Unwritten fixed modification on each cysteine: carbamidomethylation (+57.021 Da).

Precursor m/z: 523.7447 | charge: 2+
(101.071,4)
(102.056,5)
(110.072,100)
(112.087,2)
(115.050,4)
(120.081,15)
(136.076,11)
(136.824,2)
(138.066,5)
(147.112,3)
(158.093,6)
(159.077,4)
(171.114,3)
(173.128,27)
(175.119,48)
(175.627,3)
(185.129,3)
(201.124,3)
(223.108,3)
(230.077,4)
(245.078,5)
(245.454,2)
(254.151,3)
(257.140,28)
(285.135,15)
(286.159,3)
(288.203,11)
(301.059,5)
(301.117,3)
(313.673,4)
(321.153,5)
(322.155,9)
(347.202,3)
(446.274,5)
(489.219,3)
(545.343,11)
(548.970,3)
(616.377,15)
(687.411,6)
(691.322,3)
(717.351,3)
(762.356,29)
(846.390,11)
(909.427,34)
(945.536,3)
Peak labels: 175.119 y1 +R | 288.203 y2 +L | 691.322 y5 +NCE | 762.356 y6 +A | 909.427 y7 +F | 285.135 b2 +HF | 158.093 y1-NH3 | 257.140 a2 | 102.056 immonium E | 110.072 immonium H | 112.087 immonium R-NH3 | 120.081 immonium F
Peptide call: HFANCELR [0.99]
Modifications: only the fixed ones
Calculated monoisotopic mass: 1045.4763 Da
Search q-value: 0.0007
Measured neutral mass: 1045.475 Da
Order taken from the database: N4-E6

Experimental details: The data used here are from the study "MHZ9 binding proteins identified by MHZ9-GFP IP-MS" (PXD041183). Sample species: Oryza sativa. The study identifies proteins that bind the rice protein MHZ9 by immunoprecipitation and mass spectrometry. Ethylene-treated etiolated seedlings expressing GFP-MHZ9 were to be compared with wild-type seedlings as negative control. Conditions of this sample: material: etiolated seedlings; treatment: ethylene; dose: 10 μL/L; time: 8 h ethylene, 2-day-old seedlings; extract: GFP-Trap immunoprecipitation. Digestion of the proteins employed trypsin. The spectra were recorded on Q Exactive.